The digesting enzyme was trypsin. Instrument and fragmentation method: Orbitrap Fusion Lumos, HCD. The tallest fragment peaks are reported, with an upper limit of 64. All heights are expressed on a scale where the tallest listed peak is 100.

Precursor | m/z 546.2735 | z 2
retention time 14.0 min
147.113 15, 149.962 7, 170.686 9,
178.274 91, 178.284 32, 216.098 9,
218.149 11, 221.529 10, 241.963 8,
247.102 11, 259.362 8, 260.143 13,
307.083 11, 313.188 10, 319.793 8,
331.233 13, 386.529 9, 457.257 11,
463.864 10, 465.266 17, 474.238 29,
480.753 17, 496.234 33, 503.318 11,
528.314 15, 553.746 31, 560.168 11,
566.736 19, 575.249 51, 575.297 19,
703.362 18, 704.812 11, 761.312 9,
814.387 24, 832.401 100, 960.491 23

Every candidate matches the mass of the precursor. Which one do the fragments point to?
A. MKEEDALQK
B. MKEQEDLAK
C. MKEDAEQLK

(B)

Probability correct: 0.99
Ions assigned: 832.401: y7 | 814.387: y7-H2O | 960.491: y8 | 575.297: y5 | 703.362: y6 | 480.753: y8^2 | 147.113: y1 | 260.143: b2 | 331.233: y3 | 218.149: y2 | 761.312: b6